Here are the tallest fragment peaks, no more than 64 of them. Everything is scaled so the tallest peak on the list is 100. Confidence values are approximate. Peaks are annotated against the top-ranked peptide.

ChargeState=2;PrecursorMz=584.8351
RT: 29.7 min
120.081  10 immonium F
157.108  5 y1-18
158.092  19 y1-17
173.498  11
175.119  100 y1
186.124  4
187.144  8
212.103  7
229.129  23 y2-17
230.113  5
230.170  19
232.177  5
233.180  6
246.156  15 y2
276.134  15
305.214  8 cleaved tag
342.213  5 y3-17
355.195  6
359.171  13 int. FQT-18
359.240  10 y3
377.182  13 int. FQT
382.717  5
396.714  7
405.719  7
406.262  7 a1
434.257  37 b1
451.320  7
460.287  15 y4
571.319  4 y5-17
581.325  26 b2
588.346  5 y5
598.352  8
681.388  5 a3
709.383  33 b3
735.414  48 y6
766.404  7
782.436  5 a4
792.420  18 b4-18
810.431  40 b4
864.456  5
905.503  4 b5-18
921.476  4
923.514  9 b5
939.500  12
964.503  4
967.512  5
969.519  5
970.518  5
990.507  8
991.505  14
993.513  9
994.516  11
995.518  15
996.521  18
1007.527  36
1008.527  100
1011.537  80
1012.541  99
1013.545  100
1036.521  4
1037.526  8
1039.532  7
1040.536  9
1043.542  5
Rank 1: (tmtpro)-EFQTIAR
Reliability: 99%
Modifications: a TMTpro tag on the N-terminus
Formula: C46[13C]7H86N12[15N]2O15
Mass error: -1.4 ppm
Backbone bonds with an ion: 6 of 6
Protein match: Medium-chain specific acyl-CoA dehydrogenase, mitochondrial (Acadm, P08503)
Protein positions: 47-53

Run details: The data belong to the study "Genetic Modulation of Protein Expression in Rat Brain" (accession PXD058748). The sample was obtained from Rattus norvegicus. Experimental condition: material: whole brain. Enzyme: trypsin. How were the spectra acquired? On Orbitrap Fusion, using HCD.